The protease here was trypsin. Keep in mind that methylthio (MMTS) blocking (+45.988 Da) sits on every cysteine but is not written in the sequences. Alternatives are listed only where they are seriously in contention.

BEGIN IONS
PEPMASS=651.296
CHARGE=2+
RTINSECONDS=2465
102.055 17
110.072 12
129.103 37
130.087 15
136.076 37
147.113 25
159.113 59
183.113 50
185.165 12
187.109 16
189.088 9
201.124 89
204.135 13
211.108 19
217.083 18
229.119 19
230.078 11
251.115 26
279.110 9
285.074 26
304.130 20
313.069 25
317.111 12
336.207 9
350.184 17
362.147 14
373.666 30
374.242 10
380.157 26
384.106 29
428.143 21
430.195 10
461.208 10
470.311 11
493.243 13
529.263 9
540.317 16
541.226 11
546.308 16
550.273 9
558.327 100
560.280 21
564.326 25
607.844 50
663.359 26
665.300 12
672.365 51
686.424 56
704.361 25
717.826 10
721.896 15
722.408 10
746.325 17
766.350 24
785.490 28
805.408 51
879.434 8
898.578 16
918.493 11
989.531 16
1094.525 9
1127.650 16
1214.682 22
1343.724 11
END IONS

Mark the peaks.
{"147.11": "y1 +K", "204.14": "y2 +G", "374.24": "y4 +GI", "704.36": "y8", "805.41": "y9 +T", "918.49": "y10 +I", "989.53": "y11 +A", "313.07": "b2 +YC", "384.11": "b3 +A", "129.10": "y1-H2O", "130.09": "y1-NH3", "187.11": "y2-NH3", "285.07": "a2", "136.08": "imm Y"}

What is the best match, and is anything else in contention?
YCAITGASDGIGK (confidence 0.99)

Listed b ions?
b2 and b3.

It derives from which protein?
Very-long-chain 3-oxoacyl-CoA reductase (IFA38, P38286), residues 64 to 76.

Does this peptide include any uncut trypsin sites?
There are none.

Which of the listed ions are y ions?
y1, y2, y4, y8, y9, y10 and y11.